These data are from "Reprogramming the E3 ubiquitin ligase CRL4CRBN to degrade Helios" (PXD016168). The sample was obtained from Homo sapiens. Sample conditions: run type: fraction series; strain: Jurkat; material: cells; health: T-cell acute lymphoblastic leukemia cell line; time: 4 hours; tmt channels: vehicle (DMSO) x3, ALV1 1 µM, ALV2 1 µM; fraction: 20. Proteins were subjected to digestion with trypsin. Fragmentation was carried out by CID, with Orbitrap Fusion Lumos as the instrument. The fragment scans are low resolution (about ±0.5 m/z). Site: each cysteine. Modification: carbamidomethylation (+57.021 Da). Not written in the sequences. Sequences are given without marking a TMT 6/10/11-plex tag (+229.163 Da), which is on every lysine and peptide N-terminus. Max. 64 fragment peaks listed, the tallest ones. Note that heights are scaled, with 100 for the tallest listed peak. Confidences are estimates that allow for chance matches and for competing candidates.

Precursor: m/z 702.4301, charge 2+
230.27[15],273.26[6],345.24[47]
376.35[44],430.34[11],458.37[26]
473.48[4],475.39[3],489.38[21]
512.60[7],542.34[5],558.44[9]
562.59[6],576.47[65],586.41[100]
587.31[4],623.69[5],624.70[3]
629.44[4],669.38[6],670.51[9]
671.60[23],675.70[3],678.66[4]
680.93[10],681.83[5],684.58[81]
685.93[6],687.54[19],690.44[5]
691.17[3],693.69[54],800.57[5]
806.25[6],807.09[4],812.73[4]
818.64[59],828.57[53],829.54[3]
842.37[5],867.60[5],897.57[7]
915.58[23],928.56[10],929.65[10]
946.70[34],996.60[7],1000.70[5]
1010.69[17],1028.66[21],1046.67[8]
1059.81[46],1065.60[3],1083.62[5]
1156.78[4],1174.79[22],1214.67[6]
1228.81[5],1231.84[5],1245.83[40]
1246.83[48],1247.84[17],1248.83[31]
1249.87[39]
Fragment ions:
mz,ion
376.35,y1
489.38,y2
576.47,y3
818.64,y5
946.70,y6
1059.81,y7
345.24,b1
458.37,b2
586.41,b3
828.57,b5
915.58,b6
1028.66,b7
687.54,y4-H2O
928.56,y6-H2O
897.57,b6-H2O
1010.69,b7-H2O
430.34,a2
558.44,a3
1000.70,a7
693.69,precursor-H2O 2+
587.31,b3 M+1
829.54,b5 M+1
Peptide: DLQIESLK (confidence 0.99)
Calculated monoisotopic mass: 1402.8437 Da | Mass error: +1.4 ppm | Intensity explained: 58% | Cleavages seen: 6 of 7 | From protein: Huntingtin-interacting protein 1-related protein (HIP1R, O75146) | Location: 353-360 | Protein's organism: Homo sapiens | Neutral mass: 1402.846 Da | Stretches of unproven order: I4-E5